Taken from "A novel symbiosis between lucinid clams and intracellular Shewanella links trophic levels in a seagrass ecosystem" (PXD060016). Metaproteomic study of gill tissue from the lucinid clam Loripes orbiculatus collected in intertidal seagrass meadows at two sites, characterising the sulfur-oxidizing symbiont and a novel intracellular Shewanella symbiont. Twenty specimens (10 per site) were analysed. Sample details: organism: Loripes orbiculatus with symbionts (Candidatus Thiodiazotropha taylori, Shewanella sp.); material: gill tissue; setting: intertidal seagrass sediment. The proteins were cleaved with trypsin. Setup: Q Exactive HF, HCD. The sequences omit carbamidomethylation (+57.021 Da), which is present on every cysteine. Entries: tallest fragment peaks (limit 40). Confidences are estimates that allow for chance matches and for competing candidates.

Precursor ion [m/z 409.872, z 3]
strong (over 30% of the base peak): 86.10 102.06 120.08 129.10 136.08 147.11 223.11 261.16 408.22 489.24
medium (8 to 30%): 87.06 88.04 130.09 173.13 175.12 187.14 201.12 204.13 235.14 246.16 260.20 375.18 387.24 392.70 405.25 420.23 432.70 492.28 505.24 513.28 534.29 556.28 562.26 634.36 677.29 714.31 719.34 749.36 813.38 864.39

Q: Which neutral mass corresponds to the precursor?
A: With 1.00728 as the proton mass, (m/z − 1.00728) × 3 = 1226.594 Da.

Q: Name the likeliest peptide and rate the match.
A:
1. KYIEDGNFGGK, almost certain

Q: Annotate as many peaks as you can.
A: 147.11 [y1] | 204.13 [y2] | 261.16 [y3] | 408.22 [y4] | 405.25 [b3] | 534.29 [b4] | 129.10 [y1-H2O] | 130.09 [y1-NH3] | 505.24 [y5-NH3] | 562.26 [y6-NH3] | 677.29 [y7-NH3] | 387.24 [b3-H2O] | 86.10 [immonium L/I] | 87.06 [immonium N] | 88.04 [immonium D] | 102.06 [immonium E] | 120.08 [immonium F] | 136.08 [immonium Y]

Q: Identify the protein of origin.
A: Sodium/proton-translocating pyrophosphatase (JAZ07_14875, A0A9E4KEE7, Candidatus Thiodiazotropha), residues 66 to 76.

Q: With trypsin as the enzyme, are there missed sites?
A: 1 altogether: after K1.